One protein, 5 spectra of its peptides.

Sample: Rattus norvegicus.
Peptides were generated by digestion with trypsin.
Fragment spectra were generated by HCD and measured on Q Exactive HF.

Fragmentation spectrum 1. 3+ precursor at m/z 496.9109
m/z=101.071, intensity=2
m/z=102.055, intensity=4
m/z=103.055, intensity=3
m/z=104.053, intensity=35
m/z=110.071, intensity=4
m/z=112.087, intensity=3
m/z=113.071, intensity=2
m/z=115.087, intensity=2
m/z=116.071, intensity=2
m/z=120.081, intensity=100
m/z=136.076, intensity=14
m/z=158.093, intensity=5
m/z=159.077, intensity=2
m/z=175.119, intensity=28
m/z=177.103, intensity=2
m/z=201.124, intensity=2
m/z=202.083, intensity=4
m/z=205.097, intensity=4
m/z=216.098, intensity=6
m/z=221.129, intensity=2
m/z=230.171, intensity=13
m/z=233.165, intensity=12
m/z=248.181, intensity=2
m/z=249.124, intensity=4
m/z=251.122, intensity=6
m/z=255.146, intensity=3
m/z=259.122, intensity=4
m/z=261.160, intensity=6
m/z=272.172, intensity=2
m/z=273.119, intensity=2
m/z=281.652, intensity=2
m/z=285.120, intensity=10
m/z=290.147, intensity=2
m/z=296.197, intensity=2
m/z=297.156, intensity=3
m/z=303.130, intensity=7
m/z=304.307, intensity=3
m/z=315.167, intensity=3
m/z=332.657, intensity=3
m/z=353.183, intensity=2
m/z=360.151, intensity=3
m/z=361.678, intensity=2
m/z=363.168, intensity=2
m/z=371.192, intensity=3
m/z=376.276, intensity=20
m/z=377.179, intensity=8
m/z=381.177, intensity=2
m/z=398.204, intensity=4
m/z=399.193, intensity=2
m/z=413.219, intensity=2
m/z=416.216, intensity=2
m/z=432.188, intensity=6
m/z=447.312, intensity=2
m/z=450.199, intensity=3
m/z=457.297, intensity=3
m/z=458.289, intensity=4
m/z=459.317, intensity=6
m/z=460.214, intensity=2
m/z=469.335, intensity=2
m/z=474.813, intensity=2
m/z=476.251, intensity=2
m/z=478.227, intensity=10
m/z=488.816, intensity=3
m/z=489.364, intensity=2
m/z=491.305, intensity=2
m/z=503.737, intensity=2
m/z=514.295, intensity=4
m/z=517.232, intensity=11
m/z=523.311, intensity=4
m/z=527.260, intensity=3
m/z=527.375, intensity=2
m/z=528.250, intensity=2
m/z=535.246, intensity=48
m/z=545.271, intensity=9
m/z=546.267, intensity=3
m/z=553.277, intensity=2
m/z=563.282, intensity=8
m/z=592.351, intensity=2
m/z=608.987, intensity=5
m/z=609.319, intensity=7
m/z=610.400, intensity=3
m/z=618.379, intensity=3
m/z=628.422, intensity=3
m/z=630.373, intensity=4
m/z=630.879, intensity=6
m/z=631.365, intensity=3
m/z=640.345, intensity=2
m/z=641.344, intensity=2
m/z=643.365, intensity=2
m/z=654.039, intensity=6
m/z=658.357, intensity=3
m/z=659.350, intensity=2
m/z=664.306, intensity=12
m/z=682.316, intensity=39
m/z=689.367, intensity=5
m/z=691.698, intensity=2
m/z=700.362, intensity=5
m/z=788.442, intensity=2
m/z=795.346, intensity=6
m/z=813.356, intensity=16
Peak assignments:
104.05  imm. M
112.09  imm. R-NH3
120.08  imm. F
158.09  y1-NH3+
159.08  internal-GT
175.12  y1+
177.10  internal-FG-CO
201.12  internal-SL
202.08  internal-NS
205.10  internal-FG
216.10  internal-TN
221.13  internal-FT-CO
233.17  a2+
249.12  internal-FT
259.12  y5-H2O++
261.16  b2+
273.12  y2-NH3+
285.12  internal-TNS-H2O
290.15  y2+
297.16  internal-NSL-H2O
303.13  internal-TNS
315.17  internal-NSL
332.66  y6-H2O++
360.15  y3-NH3+
363.17  internal-FTN
377.18  y3+
416.22  internal-TNSL
450.20  internal-FTNS
460.21  y4-H2O+
476.25  b4+
478.23  y4+
517.23  y5-H2O+
535.25  y5+
545.27  b5-H2O+
563.28  b5+
658.36  b6-H2O+
664.31  y6-H2O+
682.32  y6+
795.35  y7-H2O+
813.36  y7+
Likeliest peptide: IFTNSLMFGTSDR
Match probability: 99%

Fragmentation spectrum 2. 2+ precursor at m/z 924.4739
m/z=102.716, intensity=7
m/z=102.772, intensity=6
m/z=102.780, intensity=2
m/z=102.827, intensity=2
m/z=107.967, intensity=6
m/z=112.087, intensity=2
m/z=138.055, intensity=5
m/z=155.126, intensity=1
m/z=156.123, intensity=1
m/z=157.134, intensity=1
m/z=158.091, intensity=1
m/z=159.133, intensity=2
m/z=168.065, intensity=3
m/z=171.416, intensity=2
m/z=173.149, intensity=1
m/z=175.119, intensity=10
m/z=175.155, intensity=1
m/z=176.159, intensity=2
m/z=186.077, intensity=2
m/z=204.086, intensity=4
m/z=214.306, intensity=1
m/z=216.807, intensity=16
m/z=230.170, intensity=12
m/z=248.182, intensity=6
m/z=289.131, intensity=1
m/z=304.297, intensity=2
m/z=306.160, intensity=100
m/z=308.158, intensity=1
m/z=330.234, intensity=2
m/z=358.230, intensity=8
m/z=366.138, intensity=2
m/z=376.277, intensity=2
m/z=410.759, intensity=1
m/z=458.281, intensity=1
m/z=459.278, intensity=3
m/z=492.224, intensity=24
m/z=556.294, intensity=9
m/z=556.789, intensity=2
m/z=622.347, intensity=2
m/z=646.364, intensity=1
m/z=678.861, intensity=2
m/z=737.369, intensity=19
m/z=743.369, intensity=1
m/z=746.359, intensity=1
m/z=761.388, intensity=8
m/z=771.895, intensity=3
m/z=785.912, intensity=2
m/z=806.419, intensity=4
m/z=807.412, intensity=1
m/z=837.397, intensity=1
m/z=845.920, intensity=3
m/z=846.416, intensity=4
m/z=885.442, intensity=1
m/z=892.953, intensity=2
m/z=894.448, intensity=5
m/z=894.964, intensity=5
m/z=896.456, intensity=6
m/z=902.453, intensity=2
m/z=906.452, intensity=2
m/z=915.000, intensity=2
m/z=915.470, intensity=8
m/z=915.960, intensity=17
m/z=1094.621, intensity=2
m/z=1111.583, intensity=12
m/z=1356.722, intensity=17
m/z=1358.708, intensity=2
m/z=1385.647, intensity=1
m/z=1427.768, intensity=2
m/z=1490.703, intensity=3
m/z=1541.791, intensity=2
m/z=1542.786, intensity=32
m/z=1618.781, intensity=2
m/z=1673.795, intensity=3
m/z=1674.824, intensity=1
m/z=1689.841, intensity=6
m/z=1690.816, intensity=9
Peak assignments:
112.09  imm. R-NH3
158.09  y1-NH3+
175.12  y1+
230.17  whole tag
289.13  y2-NH3+
306.16  y2+
330.23  a1+
358.23  b1+
459.28  b2+
492.22  y4+
556.29  y7++
622.35  b3+
678.86  b7++
737.37  b4+
771.90  b9++
915.47  precursor-H2O++
915.96  precursor-NH3++
1094.62  b5+
1111.58  y7+
1356.72  b7+
1427.77  b8+
1490.70  y10+
1542.79  b9+
Likeliest peptide: (tmt)-QTYDK(tmt)FDAN(deam)MR
Match probability: 99%

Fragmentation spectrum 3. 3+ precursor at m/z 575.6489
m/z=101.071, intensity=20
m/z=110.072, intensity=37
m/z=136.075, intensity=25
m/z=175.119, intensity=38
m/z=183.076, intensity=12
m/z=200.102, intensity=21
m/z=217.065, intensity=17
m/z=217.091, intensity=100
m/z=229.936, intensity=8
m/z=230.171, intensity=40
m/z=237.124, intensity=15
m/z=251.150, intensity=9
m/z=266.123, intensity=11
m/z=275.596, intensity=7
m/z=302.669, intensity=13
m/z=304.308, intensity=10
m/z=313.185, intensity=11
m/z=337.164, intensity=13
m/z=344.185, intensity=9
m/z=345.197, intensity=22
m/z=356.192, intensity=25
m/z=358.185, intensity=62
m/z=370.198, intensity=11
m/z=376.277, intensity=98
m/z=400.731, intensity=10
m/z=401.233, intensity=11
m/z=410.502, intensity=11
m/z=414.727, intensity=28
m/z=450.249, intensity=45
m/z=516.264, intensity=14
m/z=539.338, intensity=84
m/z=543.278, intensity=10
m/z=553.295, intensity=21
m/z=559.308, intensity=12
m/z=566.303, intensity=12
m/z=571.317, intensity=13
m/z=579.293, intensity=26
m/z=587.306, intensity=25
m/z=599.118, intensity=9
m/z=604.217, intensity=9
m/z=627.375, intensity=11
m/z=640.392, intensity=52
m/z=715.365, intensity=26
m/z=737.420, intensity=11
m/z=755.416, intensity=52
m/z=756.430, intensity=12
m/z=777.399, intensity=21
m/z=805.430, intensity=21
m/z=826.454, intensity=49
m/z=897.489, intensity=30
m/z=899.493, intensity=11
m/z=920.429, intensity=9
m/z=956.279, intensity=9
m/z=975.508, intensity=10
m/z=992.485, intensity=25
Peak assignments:
101.07  imm. Q
110.07  imm. H
136.08  imm. Y
183.08  b2-NH3+
200.10  b2+
230.17  whole tag
251.15  internal-HL
266.12  internal-QH
313.19  internal-QLA
337.16  b3+
358.19  b6++
376.28  y1+
414.73  b7++
450.25  b4+
539.34  y2+
543.28  b10++
559.31  a5+
587.31  b5+
640.39  y3+
715.37  b6+
755.42  y4+
826.45  y5+
897.49  y6+
899.49  b8+
Likeliest peptide: AQHLHQLAADTYK(tmt)
Match probability: 99%

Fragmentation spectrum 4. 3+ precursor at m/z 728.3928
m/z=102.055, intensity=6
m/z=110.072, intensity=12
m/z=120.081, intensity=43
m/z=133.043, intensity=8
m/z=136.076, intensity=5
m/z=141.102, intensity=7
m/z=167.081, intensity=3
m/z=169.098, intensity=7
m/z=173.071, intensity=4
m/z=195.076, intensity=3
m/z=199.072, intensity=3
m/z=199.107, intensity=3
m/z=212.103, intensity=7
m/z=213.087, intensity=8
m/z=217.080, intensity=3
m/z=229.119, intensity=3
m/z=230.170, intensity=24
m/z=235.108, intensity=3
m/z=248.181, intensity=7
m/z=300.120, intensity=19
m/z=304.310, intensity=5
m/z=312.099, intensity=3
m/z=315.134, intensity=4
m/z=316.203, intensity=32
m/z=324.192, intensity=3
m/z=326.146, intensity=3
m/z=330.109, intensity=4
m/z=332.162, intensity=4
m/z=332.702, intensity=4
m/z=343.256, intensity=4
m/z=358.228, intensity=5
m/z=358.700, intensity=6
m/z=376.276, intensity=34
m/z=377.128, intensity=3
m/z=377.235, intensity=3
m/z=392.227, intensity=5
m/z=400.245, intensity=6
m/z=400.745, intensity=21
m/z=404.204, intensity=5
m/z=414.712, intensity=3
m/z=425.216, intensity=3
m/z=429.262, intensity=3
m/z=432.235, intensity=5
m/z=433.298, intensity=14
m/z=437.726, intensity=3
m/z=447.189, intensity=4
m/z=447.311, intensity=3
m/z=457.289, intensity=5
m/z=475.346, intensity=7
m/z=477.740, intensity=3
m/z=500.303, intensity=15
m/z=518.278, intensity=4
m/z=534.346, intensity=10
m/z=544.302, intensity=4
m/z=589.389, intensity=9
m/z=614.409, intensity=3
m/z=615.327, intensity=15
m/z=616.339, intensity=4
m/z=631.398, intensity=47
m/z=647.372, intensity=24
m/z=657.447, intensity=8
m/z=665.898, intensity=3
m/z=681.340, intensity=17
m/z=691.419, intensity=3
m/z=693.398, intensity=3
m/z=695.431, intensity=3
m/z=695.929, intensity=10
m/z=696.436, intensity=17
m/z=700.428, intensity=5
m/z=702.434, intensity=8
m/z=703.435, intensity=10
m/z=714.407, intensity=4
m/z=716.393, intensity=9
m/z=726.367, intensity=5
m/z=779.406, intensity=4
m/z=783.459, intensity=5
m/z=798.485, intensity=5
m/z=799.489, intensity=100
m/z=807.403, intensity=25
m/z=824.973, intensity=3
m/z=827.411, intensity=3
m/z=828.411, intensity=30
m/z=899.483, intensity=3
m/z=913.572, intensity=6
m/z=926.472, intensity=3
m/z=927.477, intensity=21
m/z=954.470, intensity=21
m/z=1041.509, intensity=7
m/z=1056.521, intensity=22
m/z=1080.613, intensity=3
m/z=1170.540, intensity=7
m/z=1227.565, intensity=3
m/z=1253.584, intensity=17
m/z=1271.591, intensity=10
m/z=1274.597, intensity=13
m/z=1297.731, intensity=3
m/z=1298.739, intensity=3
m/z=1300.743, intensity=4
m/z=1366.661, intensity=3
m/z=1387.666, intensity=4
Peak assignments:
102.06  imm. E
120.08  imm. F
133.04  imm. C(cam)
141.10  internal-PA-CO
169.10  internal-PA
199.07  internal-SE-H2O
199.11  internal-PT
217.08  internal-SE
230.17  whole tag
235.11  internal-FS
316.20  y4++
358.23  b1+
376.28  y1+
400.25  y6++
429.26  b2+
433.30  y2+
500.30  b3+
534.35  y3+
631.40  y4+
647.37  b4+
702.43  y5+
779.41  a5+
799.49  y6+
807.40  b5+
926.47  a6+
954.47  b6+
1041.51  b7+
1170.54  b8+
1253.58  b9-H2O+
1271.59  b9+
1366.66  b10-H2O+
Likeliest peptide: (tmt)-QAAFC(cam)FSETIPAPTGK(tmt)
Match probability: 99%

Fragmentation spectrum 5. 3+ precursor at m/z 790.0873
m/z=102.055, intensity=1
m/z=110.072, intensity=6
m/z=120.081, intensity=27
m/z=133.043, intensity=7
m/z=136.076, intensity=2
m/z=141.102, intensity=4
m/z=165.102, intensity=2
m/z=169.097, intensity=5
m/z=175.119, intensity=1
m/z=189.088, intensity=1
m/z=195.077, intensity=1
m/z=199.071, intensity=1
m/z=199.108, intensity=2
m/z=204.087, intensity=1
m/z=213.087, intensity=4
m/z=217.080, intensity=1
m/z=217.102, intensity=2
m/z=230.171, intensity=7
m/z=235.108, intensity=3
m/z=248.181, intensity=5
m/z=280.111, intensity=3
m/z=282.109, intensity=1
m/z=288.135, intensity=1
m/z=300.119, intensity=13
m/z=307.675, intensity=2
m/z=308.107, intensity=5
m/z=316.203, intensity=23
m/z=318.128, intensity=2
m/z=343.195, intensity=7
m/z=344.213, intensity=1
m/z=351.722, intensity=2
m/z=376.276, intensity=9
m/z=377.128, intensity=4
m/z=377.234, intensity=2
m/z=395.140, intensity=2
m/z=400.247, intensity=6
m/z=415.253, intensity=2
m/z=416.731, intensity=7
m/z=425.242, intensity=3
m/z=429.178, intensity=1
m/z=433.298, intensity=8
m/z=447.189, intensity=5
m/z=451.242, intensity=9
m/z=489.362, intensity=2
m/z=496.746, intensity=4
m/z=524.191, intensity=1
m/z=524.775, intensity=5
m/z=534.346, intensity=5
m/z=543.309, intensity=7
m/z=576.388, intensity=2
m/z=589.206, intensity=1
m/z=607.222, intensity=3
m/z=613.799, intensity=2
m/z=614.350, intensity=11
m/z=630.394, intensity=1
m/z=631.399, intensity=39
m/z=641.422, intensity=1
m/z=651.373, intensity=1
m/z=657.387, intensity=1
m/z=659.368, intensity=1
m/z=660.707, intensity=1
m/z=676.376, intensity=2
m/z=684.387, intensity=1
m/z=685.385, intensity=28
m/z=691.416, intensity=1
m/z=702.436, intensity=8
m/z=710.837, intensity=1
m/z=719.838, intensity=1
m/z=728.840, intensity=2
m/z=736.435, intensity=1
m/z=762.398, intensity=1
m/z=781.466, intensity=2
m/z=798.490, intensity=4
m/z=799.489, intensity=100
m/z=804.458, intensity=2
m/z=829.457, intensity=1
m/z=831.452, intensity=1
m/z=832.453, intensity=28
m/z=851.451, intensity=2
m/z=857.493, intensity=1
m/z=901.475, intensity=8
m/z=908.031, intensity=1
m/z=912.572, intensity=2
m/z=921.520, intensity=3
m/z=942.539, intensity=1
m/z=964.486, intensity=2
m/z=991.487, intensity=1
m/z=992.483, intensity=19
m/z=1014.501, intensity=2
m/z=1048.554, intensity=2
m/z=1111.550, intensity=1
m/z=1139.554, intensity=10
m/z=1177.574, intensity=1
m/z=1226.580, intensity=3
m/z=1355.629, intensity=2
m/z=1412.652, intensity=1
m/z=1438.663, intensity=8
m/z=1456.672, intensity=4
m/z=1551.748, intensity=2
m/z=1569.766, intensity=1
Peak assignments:
102.06  imm. E
120.08  imm. F
133.04  imm. C(cam)
141.10  internal-PA-CO
169.10  internal-PA
189.09  internal-SE-CO
199.07  internal-SE-H2O
199.11  internal-PT
217.08  internal-SE
230.17  whole tag
235.11  internal-FS
280.11  internal-FC(cam)-CO
300.12  internal-SET-H2O
308.11  internal-FC(cam)
316.20  y4++
318.13  internal-SET
344.21  b1+
351.72  y5++
376.28  y1+
377.13  internal-C(cam)FS-H2O
395.14  internal-C(cam)FS
400.25  y6++
415.25  b2+
433.30  y2+
534.35  y3+
543.31  b3+
614.35  b4+
631.40  y4+
657.39  a5+
685.39  b5+
702.44  y5+
799.49  y6+
804.46  a6+
832.45  b6+
912.57  y7+
964.49  a7+
992.48  b7+
1139.55  b8+
1226.58  b9+
1355.63  b10+
1438.66  b11-H2O+
1456.67  b11+
1551.75  b12-H2O+
1569.77  b12+
Likeliest peptide: (tmt)-NAQAAFC(cam)FSETIPAPTGK(tmt)
Match probability: 99%

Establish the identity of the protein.
Somatotropin (Gh1, P01244).

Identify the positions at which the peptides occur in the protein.
AQHLHQLAADTYK (43-55), NAQAAFCFSETIPAPTGK (72-89), QAAFCFSETIPAPTGK (74-89), IFTNSLMFGTSDR (121-133), QTYDKFDANMR (165-175).

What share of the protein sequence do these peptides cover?
55 of 216 residues (25%).